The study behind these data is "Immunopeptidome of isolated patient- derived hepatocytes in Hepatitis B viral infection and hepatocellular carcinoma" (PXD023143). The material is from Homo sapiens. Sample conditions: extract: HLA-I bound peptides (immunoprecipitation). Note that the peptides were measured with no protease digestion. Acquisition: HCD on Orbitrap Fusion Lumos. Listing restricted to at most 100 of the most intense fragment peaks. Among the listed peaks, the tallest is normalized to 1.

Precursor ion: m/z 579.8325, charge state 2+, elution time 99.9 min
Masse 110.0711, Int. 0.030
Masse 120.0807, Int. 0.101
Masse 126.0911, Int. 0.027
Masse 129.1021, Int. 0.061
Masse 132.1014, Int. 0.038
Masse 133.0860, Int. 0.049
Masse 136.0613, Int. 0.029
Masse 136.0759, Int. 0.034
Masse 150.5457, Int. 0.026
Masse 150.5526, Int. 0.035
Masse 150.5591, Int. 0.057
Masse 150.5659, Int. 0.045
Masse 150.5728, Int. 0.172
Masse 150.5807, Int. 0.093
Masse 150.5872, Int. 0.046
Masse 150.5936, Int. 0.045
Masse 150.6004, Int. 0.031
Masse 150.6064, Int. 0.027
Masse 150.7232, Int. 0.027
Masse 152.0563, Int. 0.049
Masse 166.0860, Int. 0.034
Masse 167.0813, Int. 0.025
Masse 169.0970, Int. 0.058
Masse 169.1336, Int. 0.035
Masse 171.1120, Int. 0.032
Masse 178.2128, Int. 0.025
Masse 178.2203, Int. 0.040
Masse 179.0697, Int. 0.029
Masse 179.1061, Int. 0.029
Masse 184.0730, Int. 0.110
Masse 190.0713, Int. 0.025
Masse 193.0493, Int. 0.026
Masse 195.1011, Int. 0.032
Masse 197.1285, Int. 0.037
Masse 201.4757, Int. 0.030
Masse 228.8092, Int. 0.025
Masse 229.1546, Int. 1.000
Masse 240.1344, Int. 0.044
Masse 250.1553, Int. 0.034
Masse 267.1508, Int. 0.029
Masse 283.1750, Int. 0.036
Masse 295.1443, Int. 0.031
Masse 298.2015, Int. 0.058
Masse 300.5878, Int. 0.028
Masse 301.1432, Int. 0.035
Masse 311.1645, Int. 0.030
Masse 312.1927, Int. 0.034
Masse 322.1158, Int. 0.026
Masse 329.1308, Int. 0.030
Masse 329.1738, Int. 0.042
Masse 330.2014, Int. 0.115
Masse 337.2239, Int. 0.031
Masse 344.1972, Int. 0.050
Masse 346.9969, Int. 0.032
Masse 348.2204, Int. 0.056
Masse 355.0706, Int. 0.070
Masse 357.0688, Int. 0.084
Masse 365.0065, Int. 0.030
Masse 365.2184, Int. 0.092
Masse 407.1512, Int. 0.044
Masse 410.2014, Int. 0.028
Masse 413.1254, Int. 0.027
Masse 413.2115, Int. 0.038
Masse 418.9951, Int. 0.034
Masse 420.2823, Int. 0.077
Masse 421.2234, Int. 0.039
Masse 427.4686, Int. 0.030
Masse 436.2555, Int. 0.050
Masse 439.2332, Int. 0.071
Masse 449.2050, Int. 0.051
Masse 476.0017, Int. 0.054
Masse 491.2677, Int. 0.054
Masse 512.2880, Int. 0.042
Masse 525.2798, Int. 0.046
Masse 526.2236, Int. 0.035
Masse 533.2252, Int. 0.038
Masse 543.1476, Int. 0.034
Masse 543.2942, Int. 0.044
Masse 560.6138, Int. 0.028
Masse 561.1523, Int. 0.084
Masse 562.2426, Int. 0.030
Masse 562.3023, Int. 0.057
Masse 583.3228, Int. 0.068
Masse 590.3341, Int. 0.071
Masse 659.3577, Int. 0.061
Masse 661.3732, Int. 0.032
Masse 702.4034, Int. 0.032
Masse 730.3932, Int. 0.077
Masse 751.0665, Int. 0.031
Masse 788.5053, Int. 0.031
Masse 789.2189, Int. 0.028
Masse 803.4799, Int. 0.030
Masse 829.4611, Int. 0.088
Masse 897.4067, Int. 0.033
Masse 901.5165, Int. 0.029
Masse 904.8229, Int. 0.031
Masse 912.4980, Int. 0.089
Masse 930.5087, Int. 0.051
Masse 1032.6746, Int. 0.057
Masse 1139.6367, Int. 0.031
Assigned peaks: 132.1014 y1, 229.1546 y2, 330.2014 y3, 169.0970 b2, 240.1344 b3, 436.2555 b5, 583.3228 b6, 730.3932 b7, 829.4611 b8, 930.5087 b9, 312.1927 y3-18, 901.5165 y8-18, 912.4980 b9-18, 344.1972 int. PVF, 365.2184 int. PAPV, 491.2677 int. PVFF, 512.2880 int. PAPVF, 590.3341 int. PVFFV, 659.3577 int. PAPVFF, 120.0807 F immonium
Assignment: APAPVFFVTPL
Certainty: near certain
Modified residues: none | Elemental formula: C59H87N11O13 | Theoretical neutral mass: 1157.6485 Da | Protein match: ATP-binding cassette sub-family C member 3 (ABCC3, O15438) | Protein positions: 100-110 | Species: Homo sapiens | Observed mass: 1157.650 Da